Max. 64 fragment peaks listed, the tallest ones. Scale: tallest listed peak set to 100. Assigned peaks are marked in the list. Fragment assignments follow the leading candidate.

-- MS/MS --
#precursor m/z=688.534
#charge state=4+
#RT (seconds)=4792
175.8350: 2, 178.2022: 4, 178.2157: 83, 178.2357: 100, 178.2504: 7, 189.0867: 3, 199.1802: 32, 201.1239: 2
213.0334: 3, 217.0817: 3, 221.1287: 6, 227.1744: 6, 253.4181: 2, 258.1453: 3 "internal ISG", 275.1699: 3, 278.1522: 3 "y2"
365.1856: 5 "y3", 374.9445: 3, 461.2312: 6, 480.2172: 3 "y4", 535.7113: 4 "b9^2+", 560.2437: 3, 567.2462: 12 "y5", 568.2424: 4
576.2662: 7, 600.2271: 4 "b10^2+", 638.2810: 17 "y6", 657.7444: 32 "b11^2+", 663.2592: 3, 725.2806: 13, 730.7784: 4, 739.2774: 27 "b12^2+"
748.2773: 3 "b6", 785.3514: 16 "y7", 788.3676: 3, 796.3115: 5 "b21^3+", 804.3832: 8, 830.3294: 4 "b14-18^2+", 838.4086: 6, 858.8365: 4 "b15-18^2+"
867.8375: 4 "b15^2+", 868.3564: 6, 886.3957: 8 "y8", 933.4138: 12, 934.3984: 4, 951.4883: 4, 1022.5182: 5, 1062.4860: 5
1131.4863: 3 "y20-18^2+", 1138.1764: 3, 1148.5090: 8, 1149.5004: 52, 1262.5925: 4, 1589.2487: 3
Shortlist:
#1 SC(cam)SHEFNAHEDYISGMTFASDSMK [almost certain]
Mods: carbamidomethylation on C2
Formula: C115H167N31O42S3
Calculated mass: 2750.1047 Da
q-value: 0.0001
Neutral mass: 2750.107 Da
Order not shown by the fragments: S1-F6, N7-H9, I13-G15, M23-K24

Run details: The sample originates from Arabidopsis thaliana. Experimental condition: strain: Col-0; method: IP-MS, 140 min gradient, Orbitrap. Peptides were generated by digestion with trypsin. Fragmentation by HCD.